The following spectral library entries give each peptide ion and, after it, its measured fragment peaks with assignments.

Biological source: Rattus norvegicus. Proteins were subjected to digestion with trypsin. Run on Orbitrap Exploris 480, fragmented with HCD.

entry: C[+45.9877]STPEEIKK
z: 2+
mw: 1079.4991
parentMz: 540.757
masses: [110.072, 122.009, 129.102, 130.086, 147.113, 161.039, 164.020, 165.138, 171.059, 171.077, 191.030, 199.107, 209.041, 217.138, 219.025, 226.156, 227.103, 237.036, 245.132, 257.199, 274.066, 275.053, 275.208, 276.167, 292.078, 320.073, 356.145, 363.213, 372.219, 388.292, 404.732, 413.737, 422.743, 428.730, 439.736, 441.231, 452.187, 452.682, 457.193, 458.233, 466.259, 469.230, 477.257, 517.334, 522.750, 523.249, 532.777, 545.267, 570.276, 597.322, 615.339, 646.377, 647.389, 678.345, 725.420, 743.429, 759.394, 806.441, 818.412, 834.399, 844.478, 856.451, 931.515, 953.486]
heights: [45, 139, 296, 84, 155, 32, 25, 28, 26, 29, 71, 24, 175, 49, 114, 35, 55, 143, 28, 24, 50, 23, 90, 171, 37, 303, 126, 43, 382, 51, 43, 346, 194, 33, 38, 38, 23, 24, 26, 36, 30, 107, 343, 75, 28, 34, 38, 23, 28, 76, 22, 75, 23, 66, 42, 1000, 23, 78, 25, 31, 177, 216, 87, 91]
ann: [null, "a1+", "y1-H2O+", "y1-NH3+", "y1+", null, null, null, null, null, null, "int(TP)", "a2+", null, "b2-H2O+", null, "int(PE)", "b2+", null, "y2-H2O+", null, null, "y2+", null, null, "b3-H2O+", "int(PEE)", "y6-H2O++", "y6++", "y3+", null, "y7-H2O++", "y7++", null, null, null, null, null, "int(TPEE)", null, "y8++", "int(PEEI)", null, "y4+", null, null, null, null, null, "int(PEEIK)", null, "y5+", null, null, "y6-H2O+", "y6+", null, null, null, null, "y7+", null, "y8+", null]
Est. probability: 99%

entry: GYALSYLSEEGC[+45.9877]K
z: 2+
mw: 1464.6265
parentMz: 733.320
masses: [110.071, 120.081, 129.102, 130.086, 136.076, 141.102, 143.118, 147.112, 157.133, 169.097, 171.114, 175.119, 185.128, 191.118, 193.097, 201.123, 215.140, 219.113, 221.092, 233.165, 245.076, 261.158, 265.118, 292.129, 353.130, 358.163, 387.165, 482.178, 514.253, 611.222, 612.281, 615.811, 624.815, 676.402, 684.796, 698.240, 699.258, 715.348, 723.867, 724.353, 724.869, 791.424, 811.328, 815.390, 846.437, 862.459, 917.478, 952.463, 963.498, 974.390, 975.434, 1027.505, 1039.591, 1043.436, 1061.425, 1080.532, 1104.540, 1107.548, 1151.565, 1174.513, 1205.571, 1212.579, 1245.548, 1248.628]
heights: [247, 487, 254, 160, 485, 193, 95, 216, 247, 291, 107, 176, 222, 205, 603, 145, 121, 158, 726, 223, 188, 172, 171, 866, 147, 139, 204, 136, 93, 106, 109, 247, 585, 142, 234, 428, 108, 118, 117, 148, 121, 273, 386, 202, 169, 716, 129, 108, 101, 505, 277, 147, 119, 106, 1000, 286, 122, 117, 234, 348, 252, 111, 282, 282]
ann: [null, null, "y1-H2O+", "y1-NH3+", "immonium Y", null, null, "y1+", "int(AL-CO)", null, null, null, "int(AL)", null, "a2+", "int(LS)", null, null, "b2+", null, null, null, null, "b3+", "y3+", null, null, "y4+", null, "y5+", null, null, null, null, null, "y6+", null, null, null, null, null, null, "y7+", null, null, null, null, null, null, "y8+", null, null, null, null, "y9+", null, null, null, null, "y10+", null, null, "y11+", null]
Est. probability: 99%

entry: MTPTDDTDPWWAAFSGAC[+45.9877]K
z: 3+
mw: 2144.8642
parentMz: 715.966
masses: [110.071, 120.081, 129.102, 130.065, 131.082, 136.076, 143.118, 147.112, 159.077, 159.092, 160.079, 171.113, 173.128, 185.128, 185.165, 187.087, 199.180, 201.123, 205.100, 211.144, 213.160, 228.134, 233.096, 256.144, 284.139, 296.109, 332.163, 424.169, 429.162, 440.284, 450.689, 470.216, 485.197, 511.199, 549.272, 569.297, 602.310, 620.309, 627.221, 645.235, 648.339, 655.380, 658.267, 697.399, 719.376, 729.298, 800.342, 802.328, 818.448, 830.449, 844.422, 877.325, 928.360, 929.342, 957.528, 986.422, 1004.503, 1025.598, 1075.555, 1142.424, 1160.457, 1172.691, 1173.678, 1269.538]
heights: [44, 664, 77, 215, 46, 131, 42, 57, 69, 1000, 133, 53, 46, 42, 160, 47, 47, 46, 136, 49, 218, 44, 113, 61, 119, 56, 47, 84, 70, 42, 43, 42, 68, 96, 59, 49, 87, 44, 62, 325, 70, 81, 205, 93, 225, 377, 523, 58, 86, 45, 88, 46, 157, 52, 87, 310, 76, 210, 54, 57, 111, 114, 92, 58]
ann: [null, "immonium F", "y1-H2O+", null, null, null, null, "y1+", null, "immonium W", null, null, null, null, null, null, null, null, "a2+", null, null, null, "b2+", "int(PW-CO)", "int(PW)", "y2+", null, "y4+", "int(PTDD)", null, null, "int(PWW)", "y9-NH3++", "y5+", null, null, null, null, null, "int(PTDDTD)", null, null, "y6+", null, null, "y7+", "y8+", null, null, null, null, "b8+", null, null, null, "y9+", null, null, null, null, "b10+", null, null, "y11+"]
Est. probability: 99%